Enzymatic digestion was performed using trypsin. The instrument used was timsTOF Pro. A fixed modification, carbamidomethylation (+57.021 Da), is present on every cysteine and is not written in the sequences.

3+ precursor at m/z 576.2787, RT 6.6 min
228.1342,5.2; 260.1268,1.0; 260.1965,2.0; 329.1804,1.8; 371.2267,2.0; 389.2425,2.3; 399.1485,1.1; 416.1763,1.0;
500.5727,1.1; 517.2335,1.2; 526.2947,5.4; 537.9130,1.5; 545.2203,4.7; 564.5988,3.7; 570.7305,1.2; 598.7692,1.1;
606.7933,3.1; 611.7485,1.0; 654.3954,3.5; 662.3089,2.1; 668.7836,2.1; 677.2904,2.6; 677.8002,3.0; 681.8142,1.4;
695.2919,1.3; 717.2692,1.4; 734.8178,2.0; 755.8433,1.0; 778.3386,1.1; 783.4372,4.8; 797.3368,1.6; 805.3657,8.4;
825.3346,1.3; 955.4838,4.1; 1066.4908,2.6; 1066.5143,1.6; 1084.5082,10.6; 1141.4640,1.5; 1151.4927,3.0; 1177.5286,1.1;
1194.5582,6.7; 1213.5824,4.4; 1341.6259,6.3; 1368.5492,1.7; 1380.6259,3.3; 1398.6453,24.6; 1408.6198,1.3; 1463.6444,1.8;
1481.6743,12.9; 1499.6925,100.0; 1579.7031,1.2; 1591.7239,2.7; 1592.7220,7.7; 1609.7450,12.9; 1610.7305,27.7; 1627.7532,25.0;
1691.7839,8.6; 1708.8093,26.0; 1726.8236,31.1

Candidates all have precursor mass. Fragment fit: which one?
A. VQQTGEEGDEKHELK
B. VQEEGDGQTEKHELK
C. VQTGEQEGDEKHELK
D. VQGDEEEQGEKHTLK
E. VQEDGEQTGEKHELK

VQTGEQEGDEKHELK, option C. b and y ions matched in the spectrum: 11 for A, 8 for B, 13 for C, 4 for D and 8 for E.

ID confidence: 0.99
Marked peaks: 228.1342 [b2+]; 260.1965 [y2+]; 329.1804 [b3+]; 371.2267 [y3-H2O+]; 389.2425 [y3+]; 416.1763 [int. QTGE]; 500.5727 [y13+++]; 526.2947 [y4+]; 606.7933 [y10++]; 654.3954 [y5+]; 662.3089 [y11-H2O++]; 783.4372 [y6+]; 805.3657 [y14-H2O++]; 955.4838 [y8+]; 1066.5143 [y9-H2O+]; 1194.5582 [y10-H2O+]; 1341.6259 [y11+]; 1380.6259 [y12-H2O+]; 1398.6453 [y12+]; 1481.6743 [y13-H2O+]; 1499.6925 [y13+]; 1609.7450 [y14-H2O+]; 1610.7305 [y14-NH3+]; 1627.7532 [y14+]; 1726.8236 [p+]